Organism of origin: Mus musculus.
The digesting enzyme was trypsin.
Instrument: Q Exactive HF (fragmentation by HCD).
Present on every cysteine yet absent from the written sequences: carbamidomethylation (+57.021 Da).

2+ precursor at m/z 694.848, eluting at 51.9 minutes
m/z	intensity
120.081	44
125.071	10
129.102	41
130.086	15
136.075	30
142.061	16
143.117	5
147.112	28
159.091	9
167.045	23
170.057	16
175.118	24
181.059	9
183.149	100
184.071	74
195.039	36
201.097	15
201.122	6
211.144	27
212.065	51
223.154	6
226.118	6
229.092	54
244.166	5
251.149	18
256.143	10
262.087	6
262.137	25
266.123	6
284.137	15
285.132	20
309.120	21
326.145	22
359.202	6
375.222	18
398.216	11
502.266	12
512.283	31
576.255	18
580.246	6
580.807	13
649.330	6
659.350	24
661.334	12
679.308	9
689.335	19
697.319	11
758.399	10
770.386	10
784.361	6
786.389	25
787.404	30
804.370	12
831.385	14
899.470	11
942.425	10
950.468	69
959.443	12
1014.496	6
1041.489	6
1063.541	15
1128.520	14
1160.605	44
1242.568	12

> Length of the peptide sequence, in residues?
Its length is 11 residues.

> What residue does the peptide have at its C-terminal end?
That is lysine (K).

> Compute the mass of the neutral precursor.
Multiplying (m/z − 1.00728) by 2 gives a neutral mass of 1387.681 Da.

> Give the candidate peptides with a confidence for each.
NNPIYQFHIDK (0.99)

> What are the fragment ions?
- immonium F, 120.081
- y1-H2O, 129.102
- y1-NH3, 130.086
- immonium Y, 136.075
- y1, 147.112
- int PI-CO, 183.149
- a2, 201.097
- int PI, 211.144
- b2-NH3, 212.065
- int HI-CO, 223.154
- b2, 229.092
- int HI, 251.149
- y2, 262.137
- int FH, 285.132
- b3-NH3, 309.120
- b3, 326.145
- y3, 375.222
- int FHI, 398.216
- int PIYQ, 502.266
- y4, 512.283
- int YQFH, 576.255
- y9++, 580.807
- int PIYQF, 649.330
- y5, 659.350
- y6-NH3, 770.386
- int PIYQFH, 786.389
- y6, 787.404
- y7, 950.468
- y8, 1063.541
- y9, 1160.605

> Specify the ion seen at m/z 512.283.
Peak m/z 512.283 -> y4: the last 4 residues (HIDK), charge 1+.

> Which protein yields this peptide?
Calpain-7 (Capn7, Q9R1S8), residues 713 to 723.